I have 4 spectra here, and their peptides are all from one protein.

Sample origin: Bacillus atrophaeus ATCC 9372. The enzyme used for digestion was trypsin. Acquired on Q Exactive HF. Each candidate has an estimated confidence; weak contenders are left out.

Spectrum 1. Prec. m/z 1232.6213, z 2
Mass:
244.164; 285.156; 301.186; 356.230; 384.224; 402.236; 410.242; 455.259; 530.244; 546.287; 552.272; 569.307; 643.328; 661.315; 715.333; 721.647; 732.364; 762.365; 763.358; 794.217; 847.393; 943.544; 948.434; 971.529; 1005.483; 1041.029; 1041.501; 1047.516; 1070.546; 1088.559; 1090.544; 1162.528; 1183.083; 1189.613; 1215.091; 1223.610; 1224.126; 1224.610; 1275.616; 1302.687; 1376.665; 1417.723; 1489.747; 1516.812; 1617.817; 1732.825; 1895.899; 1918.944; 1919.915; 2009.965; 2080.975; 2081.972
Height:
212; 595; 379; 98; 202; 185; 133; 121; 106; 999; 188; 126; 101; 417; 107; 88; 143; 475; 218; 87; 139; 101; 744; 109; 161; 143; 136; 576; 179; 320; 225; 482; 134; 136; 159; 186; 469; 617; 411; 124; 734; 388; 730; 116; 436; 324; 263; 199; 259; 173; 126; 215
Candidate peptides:
* VGQVANYDKLTLDVWTDGSTGPK	0.99
Fragment ions:
mz,ion
244.164,y2
285.156,b3
301.186,y3
356.230,a4
384.224,b4
402.236,y4
455.259,b5
546.287,y6
552.272,b6-NH3
569.307,b6
661.315,y7
715.333,b7-NH3
732.364,b7
762.365,y8
847.393,b8
948.434,y9
1005.483,y18 2+
1041.029,y19 2+
1047.516,y10
1070.546,b10-H2O
1088.559,b10
1090.544,y20 2+
1162.528,y11
1183.083,y22 2+
1189.613,b11
1223.610,prec-H2O 2+
1224.126,prec-NH3 2+
1275.616,y12
1302.687,b12
1376.665,y13
1417.723,b13
1489.747,y14
1516.812,b14
1617.817,y15
1918.944,b17
2009.965,y18

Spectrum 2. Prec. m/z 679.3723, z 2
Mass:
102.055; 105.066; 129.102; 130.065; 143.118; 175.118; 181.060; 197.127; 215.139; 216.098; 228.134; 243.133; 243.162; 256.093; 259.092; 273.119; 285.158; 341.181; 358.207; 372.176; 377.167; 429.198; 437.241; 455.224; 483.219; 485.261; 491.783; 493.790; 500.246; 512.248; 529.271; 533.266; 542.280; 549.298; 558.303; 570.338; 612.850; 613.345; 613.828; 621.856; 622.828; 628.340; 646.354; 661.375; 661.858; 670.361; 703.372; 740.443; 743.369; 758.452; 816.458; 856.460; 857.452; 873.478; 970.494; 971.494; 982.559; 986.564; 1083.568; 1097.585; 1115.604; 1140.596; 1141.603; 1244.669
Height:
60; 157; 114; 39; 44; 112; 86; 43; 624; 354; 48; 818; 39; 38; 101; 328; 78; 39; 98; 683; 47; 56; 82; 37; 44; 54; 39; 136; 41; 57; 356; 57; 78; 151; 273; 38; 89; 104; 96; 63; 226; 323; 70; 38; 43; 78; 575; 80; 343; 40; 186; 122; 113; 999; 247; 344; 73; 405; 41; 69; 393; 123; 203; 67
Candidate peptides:
* LEELGLGLRKDD	0.99
Fragment ions:
mz,ion
102.055,imm. E
215.139,a2
228.134,internal-GLG
243.133,b2
259.092,internal-EE
372.176,b3
377.167,y3
429.198,internal-EELG
437.241,y8 2+
485.261,b4
493.790,y9 2+
533.266,y4
542.280,b5
549.298,y10-H2O 2+
558.303,y10 2+
612.850,b11 2+
613.828,y11-H2O 2+
622.828,y11 2+
628.340,y5-H2O
646.354,y5
670.361,prec-H2O 2+
703.372,y6
816.458,y7
856.460,y8-NH3
873.478,y8
986.564,y9
1097.585,y10-H2O
1115.604,y10

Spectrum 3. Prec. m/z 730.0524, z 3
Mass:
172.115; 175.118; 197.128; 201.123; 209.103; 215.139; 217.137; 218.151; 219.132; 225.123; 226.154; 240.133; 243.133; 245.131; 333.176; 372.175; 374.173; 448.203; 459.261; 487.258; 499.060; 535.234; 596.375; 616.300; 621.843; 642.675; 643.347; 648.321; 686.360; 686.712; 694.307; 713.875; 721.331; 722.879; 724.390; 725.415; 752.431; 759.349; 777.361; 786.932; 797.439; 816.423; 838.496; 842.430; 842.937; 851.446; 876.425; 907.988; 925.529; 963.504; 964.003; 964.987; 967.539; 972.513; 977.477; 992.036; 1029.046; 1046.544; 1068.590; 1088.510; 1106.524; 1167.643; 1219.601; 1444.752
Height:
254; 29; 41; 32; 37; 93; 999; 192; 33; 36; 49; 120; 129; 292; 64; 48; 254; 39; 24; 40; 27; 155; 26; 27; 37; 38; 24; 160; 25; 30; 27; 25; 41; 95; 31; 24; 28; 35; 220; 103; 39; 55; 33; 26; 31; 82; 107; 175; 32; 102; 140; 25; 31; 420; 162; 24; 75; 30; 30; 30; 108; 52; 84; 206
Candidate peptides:
* MIEIEKPKIETVEISDDAK	0.99
Fragment ions:
mz,ion
201.123,y2-NH3
215.139,internal-IE-CO
217.137,a2
218.151,y2
225.123,internal-IE-H2O
226.154,internal-KP
243.133,internal-IE
245.131,b2
333.176,y3
372.175,internal-EIE
374.173,b3
448.203,y4
459.261,a4
487.258,b4
535.234,y5
616.300,b5
648.321,y6
713.875,y13-H2O 2+
722.879,y13 2+
759.349,y7-H2O
777.361,y7
786.932,y14 2+
842.937,y15-NH3 2+
851.446,y15 2+
876.425,y8
907.988,y16 2+
963.504,y17-H2O 2+
964.003,y17-NH3 2+
972.513,y17 2+
977.477,y9
1029.046,y18 2+
1088.510,y10-H2O
1106.524,y10
1219.601,y11
1444.752,y13

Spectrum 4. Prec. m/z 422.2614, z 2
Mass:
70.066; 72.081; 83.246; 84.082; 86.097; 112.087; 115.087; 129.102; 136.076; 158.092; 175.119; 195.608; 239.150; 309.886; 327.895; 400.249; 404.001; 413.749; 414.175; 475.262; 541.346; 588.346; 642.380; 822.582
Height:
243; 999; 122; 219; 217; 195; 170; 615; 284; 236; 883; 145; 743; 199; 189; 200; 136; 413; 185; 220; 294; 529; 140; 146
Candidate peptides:
* VRLTAQR	0.99
Fragment ions:
mz,ion
72.081,imm. V
86.097,imm. L/I
112.087,imm. R-NH3
158.092,y1-NH3
175.119,y1
239.150,b2-NH3
413.749,prec-NH3 2+
475.262,y4
541.346,b5
588.346,y5

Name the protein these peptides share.
DNA-directed RNA polymerase subunit alpha (rpoA, A0ABM5M3N7).

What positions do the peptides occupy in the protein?
MIEIEKPKIETVEISDDAK (1-19), VRLTAQR (138-144), VGQVANYDKLTLDVWTDGSTGPK (185-207), LEELGLGLRKDD (303-314).

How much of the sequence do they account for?
61 of the 314 residues, or 19%.